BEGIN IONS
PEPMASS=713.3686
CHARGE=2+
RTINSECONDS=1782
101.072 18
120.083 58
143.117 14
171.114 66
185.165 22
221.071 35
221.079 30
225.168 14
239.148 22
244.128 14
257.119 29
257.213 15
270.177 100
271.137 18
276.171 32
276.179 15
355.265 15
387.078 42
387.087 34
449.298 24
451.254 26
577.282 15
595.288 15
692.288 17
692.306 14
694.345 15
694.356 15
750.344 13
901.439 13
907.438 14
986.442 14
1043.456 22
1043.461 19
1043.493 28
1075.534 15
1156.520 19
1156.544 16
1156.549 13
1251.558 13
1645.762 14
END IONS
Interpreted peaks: 221.079 (y2) | 692.306 (y6) | 986.442 (y8) | 1043.461 (y9) | 1156.549 (y10) | 171.114 (b2) | 270.177 (b3) | 143.117 (a2) | 120.083 (imm. F)
Candidate sequences:
  VAVIGFFKDVESD (strong)
Modifications: none | Calculated monoisotopic mass: 1424.7187 Da | Matched intensity: 35% | Cleavages seen: 6 of 12 | Source protein: Protein disulfide-isomerase (P4HB, P07237) | Species: Homo sapiens | Residues the ladder does not order: V1-A2, K8-E11, S12-D13

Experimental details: The sample is from Homo sapiens. Sample details: run type: fraction series; strain: IHW09061; material: HLA-homozygous B lymphoblastoid cells; medium: RPMI with 15% fetal bovine serum and sodium pyruvate; extract: HLA-DQ-bound peptides (SPVL3 antibody affinity eluate); fraction: RP-HPLC fraction 24. The workflow contained no protease digestion step. Spectrometer: TripleTOF 5600.